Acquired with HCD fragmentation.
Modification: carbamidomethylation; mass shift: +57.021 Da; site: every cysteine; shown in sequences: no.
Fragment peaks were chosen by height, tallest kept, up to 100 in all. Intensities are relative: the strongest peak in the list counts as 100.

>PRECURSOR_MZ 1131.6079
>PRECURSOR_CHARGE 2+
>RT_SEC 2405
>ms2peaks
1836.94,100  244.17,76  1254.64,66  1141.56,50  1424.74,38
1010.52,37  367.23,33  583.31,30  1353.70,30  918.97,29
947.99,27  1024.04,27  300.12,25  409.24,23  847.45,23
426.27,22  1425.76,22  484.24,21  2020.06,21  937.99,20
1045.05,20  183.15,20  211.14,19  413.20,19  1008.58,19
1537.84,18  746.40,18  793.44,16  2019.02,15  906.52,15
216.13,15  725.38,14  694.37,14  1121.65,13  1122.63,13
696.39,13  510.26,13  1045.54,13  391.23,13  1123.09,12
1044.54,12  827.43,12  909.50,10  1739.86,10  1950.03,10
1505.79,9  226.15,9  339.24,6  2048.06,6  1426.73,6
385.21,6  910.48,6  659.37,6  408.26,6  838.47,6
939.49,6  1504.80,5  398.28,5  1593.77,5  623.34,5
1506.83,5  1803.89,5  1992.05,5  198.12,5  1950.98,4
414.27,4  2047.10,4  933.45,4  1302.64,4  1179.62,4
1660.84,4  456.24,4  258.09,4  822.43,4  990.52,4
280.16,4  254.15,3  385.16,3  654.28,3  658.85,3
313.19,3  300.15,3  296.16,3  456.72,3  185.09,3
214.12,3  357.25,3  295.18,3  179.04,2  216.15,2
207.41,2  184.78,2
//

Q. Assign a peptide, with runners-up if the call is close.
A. SKPLPSDIAVIMYTSGSTGLPK
Estimated probability: 0.99

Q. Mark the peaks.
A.
y18	1836.94
y2	244.17
y12	1254.64
y11	1141.56
y14	1424.74
y10	1010.52
int. PSDIAV	583.31
y13	1353.70
y18²⁺	918.97
y20²⁺	1024.04
int. PSD	300.12
b4-NH3	409.24
y9	847.45
b4	426.27
int. PSDIA	484.24
int. PL-CO	183.15
int. PL	211.14
int. LPSD	413.20
b10	1008.58
y15	1537.84
y8	746.40
b20	2019.02
b2	216.13
b7	725.38
b11	1121.65
int. PLPSD	510.26
prec-NH3²⁺	1123.09
b9	909.50
y17	1739.86
y19	1950.03
y2-H2O	226.15
y3-H2O	339.24
y7	659.37
b4-H2O	408.26
b8	838.47
a4	398.28
int. PLPSDI	623.34
b2-H2O	198.12
y4	414.27
y20	2047.10
b16	1660.84
b16-NH3²⁺	822.43
b3	313.19
b3-NH3	296.16
int. PS	185.09
y3	357.25
b3-H2O	295.18

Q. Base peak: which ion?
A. The signal at m/z 1836.94 corresponds to y18, namely the last 18 residues (PSDIAVIMYTSGSTGLPK), charge 1+.

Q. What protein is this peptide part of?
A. Fatty acid CoA ligase Acsl3 (ACSL3, O95573), residues 274 to 295.

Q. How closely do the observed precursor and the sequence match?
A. The mass error is +1.6 ppm, as the calculated m/z is 1131.6061.

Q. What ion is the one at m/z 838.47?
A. The ion at m/z 838.47 is b8, corresponding to the first 8 residues (SKPLPSDI), charge 1+.